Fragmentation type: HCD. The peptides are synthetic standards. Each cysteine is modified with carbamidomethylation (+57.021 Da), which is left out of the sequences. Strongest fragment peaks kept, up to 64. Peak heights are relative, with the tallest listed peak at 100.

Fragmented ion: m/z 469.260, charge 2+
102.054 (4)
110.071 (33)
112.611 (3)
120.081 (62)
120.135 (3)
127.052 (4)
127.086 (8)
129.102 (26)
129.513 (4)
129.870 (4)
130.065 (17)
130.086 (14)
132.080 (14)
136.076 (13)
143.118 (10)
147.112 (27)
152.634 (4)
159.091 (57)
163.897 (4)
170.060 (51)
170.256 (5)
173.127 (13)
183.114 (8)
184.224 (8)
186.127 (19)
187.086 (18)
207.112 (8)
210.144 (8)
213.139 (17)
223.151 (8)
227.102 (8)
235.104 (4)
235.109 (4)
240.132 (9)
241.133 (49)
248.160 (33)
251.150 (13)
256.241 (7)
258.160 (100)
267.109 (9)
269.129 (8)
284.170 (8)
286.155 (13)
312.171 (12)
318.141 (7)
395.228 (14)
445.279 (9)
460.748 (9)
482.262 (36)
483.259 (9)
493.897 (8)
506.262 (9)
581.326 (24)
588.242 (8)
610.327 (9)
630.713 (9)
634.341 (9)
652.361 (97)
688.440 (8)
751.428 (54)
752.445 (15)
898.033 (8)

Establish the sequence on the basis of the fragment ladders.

The precursor sits at m/z 469.260 with charge 2+, so the neutral mass is 936.505 Da.

Reading the y ions from the C-terminus, with water plus a proton (19.018) as the start:
y1 147.112: +128.094 = K
y2 248.160: +101.048 = T
y3 395.228: +147.068 = F
y4 482.262: +87.034 = S
y5 581.326: +99.064 = V
y6 652.361: +71.035 = A
y7 751.428: +99.067 = V
Whole peptide (MH+) minus the last y ion: 186.08 = W

Peptide match WVAVSFTK; calc. mass 936.507 Da.

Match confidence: near certain, 99%
Ions assigned: 120.081 = immonium F, 129.102 = y1-18, 130.086 = y1-17, 147.112 = y1, 159.091 = immonium W, 207.112 = internal SF-28, 235.109 = internal SF, 248.160 = y2, 258.160 = a2, 286.155 = b2, 395.228 = y3, 460.748 = prec-17^2, 482.262 = y4, 581.326 = y5, 652.361 = y6, 751.428 = y7